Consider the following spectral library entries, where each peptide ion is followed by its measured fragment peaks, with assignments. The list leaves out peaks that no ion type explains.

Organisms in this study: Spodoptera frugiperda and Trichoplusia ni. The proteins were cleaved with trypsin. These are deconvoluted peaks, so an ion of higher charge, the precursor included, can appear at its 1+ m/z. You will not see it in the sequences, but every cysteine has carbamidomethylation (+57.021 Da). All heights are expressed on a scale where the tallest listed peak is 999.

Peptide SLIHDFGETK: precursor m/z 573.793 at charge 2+
[833.380,999] <y7>
[173.129,357] <a2>
[201.124,317] <b2>
[1146.587,264] <precursor>
[696.320,234] <y6>
[946.462,205] <y8>
[129.102,191] <y1-H2O>
[581.292,177] <y5>
[248.160,170] <y2>
[473.736,156] <y8 2+>
[147.113,127] <y1>
[253.093,101] <internal-HD>
[366.179,83] <internal-IHD>
[566.290,83] <b5>
[130.086,51] <y1-NH3>
[815.364,38] <y7-H2O>
[251.150,37] <internal-IH>
[770.389,33] <b7>
[713.365,32] <b6>
[434.225,29] <y4>
[408.186,27] <y7-H2O 2+>
[120.081,25] <imm F>
[400.160,25] <internal-HDF>
Estimated probability: 0.99